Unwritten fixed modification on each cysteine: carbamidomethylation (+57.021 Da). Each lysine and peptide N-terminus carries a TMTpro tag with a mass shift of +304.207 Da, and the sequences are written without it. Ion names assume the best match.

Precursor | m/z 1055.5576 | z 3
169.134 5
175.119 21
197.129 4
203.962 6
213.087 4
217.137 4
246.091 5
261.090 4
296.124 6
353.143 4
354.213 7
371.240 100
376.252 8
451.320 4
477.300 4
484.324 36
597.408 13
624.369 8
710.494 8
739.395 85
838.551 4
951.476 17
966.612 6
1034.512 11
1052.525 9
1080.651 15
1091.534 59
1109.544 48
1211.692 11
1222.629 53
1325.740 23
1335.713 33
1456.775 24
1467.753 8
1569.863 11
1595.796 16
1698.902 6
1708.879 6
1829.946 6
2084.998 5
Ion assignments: int. PV-CO = 169.134, y1 = 175.119, int. PV = 197.129, int. DP = 213.087, int. MN = 246.091, int. ME = 261.090, y3-NH3 = 354.213, y3 = 371.240, b1 = 376.252, b2 = 477.300, y4 = 484.324, y5 = 597.408, b3 = 624.369, y6 = 710.494, b4 = 739.395, y7 = 838.551, b6 = 951.476, y8 = 966.612, b7-H2O = 1034.512, b7 = 1052.525, y9 = 1080.651, b8-H2O = 1091.534, b8 = 1109.544, y10 = 1211.692, b9 = 1222.629, y11 = 1325.740, b10 = 1335.713, y12 = 1456.775, y13 = 1569.863, b12 = 1595.796, y14 = 1698.902, b13 = 1708.879, y15 = 1829.946, b16 = 2084.998
Match: ATFDPDTGLLMEIMNMNQQLLLPVR
Confidence: confident
Chemical formula: C133[13C]7H231N33[15N]2O41S3
Calculated monoisotopic mass: 3163.6404 Da
Explained intensity: 95%
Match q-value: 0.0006
Precursor neutral mass: 3163.651 Da
Order taken from the database: P5-D6, P23-V24

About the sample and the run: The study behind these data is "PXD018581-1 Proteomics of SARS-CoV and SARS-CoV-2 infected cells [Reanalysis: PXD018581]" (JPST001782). The proteins had been digested by trypsin. Instrument: Q Exactive HF-X.